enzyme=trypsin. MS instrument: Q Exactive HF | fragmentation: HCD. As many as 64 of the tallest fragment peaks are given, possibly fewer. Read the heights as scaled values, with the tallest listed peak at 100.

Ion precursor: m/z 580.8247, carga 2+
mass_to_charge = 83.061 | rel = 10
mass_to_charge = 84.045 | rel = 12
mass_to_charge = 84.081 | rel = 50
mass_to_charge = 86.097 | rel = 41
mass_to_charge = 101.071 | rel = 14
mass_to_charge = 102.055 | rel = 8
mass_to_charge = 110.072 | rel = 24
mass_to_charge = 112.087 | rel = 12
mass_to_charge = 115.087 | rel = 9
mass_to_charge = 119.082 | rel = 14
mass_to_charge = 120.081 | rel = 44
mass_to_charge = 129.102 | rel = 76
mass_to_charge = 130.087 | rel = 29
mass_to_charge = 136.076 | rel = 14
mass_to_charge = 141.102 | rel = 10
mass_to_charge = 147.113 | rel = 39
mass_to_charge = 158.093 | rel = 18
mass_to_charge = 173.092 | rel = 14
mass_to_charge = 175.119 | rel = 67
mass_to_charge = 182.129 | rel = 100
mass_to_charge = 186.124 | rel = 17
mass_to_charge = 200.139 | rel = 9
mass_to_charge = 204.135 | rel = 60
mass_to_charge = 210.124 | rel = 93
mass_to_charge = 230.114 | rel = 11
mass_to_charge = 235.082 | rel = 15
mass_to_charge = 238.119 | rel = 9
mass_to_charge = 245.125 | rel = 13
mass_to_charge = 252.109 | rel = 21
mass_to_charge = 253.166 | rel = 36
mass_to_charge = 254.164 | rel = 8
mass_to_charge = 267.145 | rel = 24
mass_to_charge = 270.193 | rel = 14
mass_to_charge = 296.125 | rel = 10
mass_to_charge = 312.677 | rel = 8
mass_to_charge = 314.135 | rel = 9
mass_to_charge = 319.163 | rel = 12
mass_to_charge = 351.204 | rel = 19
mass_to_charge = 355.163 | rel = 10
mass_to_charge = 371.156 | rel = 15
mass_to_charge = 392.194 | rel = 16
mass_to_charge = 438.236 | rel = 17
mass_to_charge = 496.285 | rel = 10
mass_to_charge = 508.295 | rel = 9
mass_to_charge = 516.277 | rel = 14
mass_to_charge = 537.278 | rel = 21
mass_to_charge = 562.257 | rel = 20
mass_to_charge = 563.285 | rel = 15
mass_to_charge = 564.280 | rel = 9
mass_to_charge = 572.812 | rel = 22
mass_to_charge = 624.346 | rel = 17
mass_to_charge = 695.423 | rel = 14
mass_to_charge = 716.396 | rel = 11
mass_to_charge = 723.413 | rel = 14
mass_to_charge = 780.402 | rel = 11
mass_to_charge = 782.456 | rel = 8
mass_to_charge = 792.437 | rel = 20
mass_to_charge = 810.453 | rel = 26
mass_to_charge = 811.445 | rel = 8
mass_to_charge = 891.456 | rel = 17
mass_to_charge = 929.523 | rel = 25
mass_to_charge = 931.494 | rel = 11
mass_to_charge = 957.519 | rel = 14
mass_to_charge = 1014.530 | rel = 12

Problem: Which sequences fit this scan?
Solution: LRPEQVSFGK (almost certain)

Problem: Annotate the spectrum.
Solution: 129.102 y1-H2O | 204.135 y2 | 84.081 imm. K-NH3 | 120.081 imm. F | 86.097 imm. L/I | 147.113 y1 | 253.166 b2-NH3 | 130.087 y1-NH3 | 810.453 b7 | 929.523 a8 | 792.437 b7-H2O | 351.204 y3 | 438.236 y4 | 624.346 b5 | 891.456 y8 | 186.124 y2-H2O | 101.071 imm. Q | 957.519 b8 | 695.423 a6 | 270.193 b2 | 723.413 b6 | 1014.530 b9 | 84.045 imm. E-H2O | 112.087 imm. R-NH3 | 355.163 internal PEQ | 496.285 b4 | 312.677 b5²⁺ | 782.456 a7 | 102.055 imm. E